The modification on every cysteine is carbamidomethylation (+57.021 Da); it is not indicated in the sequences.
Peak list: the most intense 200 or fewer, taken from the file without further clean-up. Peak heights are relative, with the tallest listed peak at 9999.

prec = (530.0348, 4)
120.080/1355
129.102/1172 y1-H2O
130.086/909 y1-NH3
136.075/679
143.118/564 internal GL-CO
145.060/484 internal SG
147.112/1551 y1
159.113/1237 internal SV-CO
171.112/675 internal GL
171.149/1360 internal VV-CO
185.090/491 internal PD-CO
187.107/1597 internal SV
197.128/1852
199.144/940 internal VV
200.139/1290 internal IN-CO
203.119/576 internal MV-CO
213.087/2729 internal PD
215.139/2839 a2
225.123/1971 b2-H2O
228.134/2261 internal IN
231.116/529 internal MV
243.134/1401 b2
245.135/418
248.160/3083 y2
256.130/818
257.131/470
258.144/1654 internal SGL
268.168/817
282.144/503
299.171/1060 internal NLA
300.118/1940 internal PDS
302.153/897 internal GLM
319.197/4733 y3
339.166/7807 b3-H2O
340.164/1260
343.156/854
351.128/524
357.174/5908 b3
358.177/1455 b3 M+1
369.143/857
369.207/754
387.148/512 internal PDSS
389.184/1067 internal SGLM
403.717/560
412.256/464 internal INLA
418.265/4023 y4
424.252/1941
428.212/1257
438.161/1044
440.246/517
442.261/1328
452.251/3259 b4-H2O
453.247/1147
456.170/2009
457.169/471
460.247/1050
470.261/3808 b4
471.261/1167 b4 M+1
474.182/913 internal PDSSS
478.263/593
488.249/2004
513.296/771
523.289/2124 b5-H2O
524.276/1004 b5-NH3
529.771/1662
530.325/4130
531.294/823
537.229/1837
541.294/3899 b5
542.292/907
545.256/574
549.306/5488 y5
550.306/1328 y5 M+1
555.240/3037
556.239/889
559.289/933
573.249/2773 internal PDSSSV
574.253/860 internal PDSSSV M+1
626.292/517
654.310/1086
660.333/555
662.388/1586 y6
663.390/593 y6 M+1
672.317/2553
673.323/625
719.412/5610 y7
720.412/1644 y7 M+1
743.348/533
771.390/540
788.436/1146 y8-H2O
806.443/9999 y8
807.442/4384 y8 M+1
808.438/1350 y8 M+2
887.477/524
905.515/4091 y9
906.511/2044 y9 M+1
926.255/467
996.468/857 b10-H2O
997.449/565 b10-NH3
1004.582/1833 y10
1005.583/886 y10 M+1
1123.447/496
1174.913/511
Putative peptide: EINLAPDSSSVVVSGLMVATK (near certain)
Chemical formula: C91H157N23O32S
Calculated mass: 2116.1086 Da
Precursor mass error: +0.7 ppm
Matched intensity: 71%
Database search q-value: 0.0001
Source protein: Fibronectin (FN1, P02751)
Organism: Homo sapiens
Observed mass: 2116.110 Da
Order not shown by the fragments: E1-I2, P6-V11

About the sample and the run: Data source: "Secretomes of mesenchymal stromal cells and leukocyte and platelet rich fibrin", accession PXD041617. Sample from Homo sapiens. Experimental condition: material: L-PRF conditioned medium; extract: conditioned medium, 3 kDa ultrafiltration. Protein cleavage by trypsin. Spectra were recorded on LTQ Orbitrap Elite using HCD fragmentation.